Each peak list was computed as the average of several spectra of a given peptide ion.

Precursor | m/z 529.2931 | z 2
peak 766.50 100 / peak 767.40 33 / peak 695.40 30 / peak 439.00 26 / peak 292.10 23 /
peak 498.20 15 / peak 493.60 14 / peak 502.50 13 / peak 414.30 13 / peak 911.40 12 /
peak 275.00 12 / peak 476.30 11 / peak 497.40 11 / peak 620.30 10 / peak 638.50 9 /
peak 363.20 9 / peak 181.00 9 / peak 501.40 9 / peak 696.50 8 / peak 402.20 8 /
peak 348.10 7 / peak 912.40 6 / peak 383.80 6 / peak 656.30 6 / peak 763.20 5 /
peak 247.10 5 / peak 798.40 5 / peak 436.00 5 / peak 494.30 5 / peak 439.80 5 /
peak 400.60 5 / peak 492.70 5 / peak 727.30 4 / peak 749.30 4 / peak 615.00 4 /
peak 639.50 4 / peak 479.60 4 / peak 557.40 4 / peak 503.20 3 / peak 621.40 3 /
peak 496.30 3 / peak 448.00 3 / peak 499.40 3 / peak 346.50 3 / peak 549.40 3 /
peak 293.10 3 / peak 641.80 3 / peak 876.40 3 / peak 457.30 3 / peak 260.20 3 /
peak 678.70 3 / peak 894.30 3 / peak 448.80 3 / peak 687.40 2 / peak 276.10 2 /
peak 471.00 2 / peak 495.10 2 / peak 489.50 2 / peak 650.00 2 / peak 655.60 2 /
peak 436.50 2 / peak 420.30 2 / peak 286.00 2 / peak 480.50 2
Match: YQAGHVAALK (prob. 99%)
Modified residues: none
Calculated monoisotopic mass: 1056.5716 Da
Share of listed intensity explained: 53%
Source protein: Probable asparagine synthetase [glutamine-hydrolyzing] (asn1, P78753)
Organism: Schizosaccharomyces pombe
Marked peaks:
peak 766.50 100 <y8> / peak 767.40 33 <y8+i> / peak 695.40 30 <y7> / peak 439.00 26 <?> / peak 292.10 23 <b2> /
peak 498.20 15 <?> / peak 493.60 14 <?> / peak 502.50 13 <?> / peak 414.30 13 <?> / peak 911.40 12 <b9> /
peak 275.00 12 <b2-NH3> / peak 476.30 11 <?> / peak 497.40 11 <?> / peak 620.30 10 <?> / peak 638.50 9 <y6> /
peak 363.20 9 <b3> / peak 181.00 9 <?> / peak 501.40 9 <y5> / peak 696.50 8 <y7+i> / peak 402.20 8 <?> /
peak 348.10 7 <?> / peak 912.40 6 <b9+i> / peak 383.80 6 <?> / peak 656.30 6 <b6> / peak 763.20 5 <?> /
peak 247.10 5 <?> / peak 798.40 5 <b8> / peak 436.00 5 <?> / peak 494.30 5 <?> / peak 439.80 5 <?> /
peak 400.60 5 <?> / peak 492.70 5 <?> / peak 727.30 4 <b7> / peak 749.30 4 <?> / peak 615.00 4 <?> /
peak 639.50 4 <y6+i> / peak 479.60 4 <?> / peak 557.40 4 <b5> / peak 503.20 3 <?> / peak 621.40 3 <?> /
peak 496.30 3 <?> / peak 448.00 3 <?> / peak 499.40 3 <?> / peak 346.50 3 <?> / peak 549.40 3 <?> /
peak 293.10 3 <?> / peak 641.80 3 <?> / peak 876.40 3 <?> / peak 457.30 3 <?> / peak 260.20 3 <y2> /
peak 678.70 3 <?> / peak 894.30 3 <?> / peak 448.80 3 <?> / peak 687.40 2 <?> / peak 276.10 2 <?> /
peak 471.00 2 <?> / peak 495.10 2 <?> / peak 489.50 2 <?> / peak 650.00 2 <?> / peak 655.60 2 <?> /
peak 436.50 2 <?> / peak 420.30 2 <b4> / peak 286.00 2 <?> / peak 480.50 2 <?>

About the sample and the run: The biological source of the sample is Schizosaccharomyces pombe. Peptide fragmentation: CID. Fragment m/z values are accurate only to about 0.5.